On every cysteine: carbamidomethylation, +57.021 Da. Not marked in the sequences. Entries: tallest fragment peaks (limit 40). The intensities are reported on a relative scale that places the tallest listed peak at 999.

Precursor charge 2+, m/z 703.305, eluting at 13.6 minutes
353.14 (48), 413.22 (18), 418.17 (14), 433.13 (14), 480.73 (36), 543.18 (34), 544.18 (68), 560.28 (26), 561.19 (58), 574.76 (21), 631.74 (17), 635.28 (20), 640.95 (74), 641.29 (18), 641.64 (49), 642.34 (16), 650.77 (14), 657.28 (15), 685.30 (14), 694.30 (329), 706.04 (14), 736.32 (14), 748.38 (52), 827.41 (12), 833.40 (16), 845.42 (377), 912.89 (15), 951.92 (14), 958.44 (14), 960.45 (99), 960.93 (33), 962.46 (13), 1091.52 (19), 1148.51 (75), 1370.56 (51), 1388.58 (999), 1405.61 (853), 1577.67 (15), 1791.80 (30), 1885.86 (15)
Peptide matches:
  QEGMDPSTFHTR (secure)
Mods: none
Calculated mass: 1404.6092 Da
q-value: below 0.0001
Source protein: ABC transporter domain-containing protein (PDIGIT_LOCUS7084, A0A9W4UFN9)
Position in protein: 199-210
Taxon: Periconia digitata
Observed mass: 1404.595 Da
Fragment assignments: 413.22 is y3; 433.13 is int. EGMD; 480.73 is y8 2+; 543.18 is b5-H2O; 560.28 is y4; 561.19 is b5; 574.76 is y10 2+; 694.30 is precursor-H2O 2+; 748.38 is y6; 827.41 is y7-H2O; 845.42 is y7; 960.45 is y8; 1148.51 is y10; 1405.61 is precursor

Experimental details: The specimen is from Periconia digitata. Recorded for this sample: strain: Y3 (CNCM I-4278); material: mycelium. Digestion of the proteins employed trypsin. The experiment used timsTOF Pro as its mass spectrometer.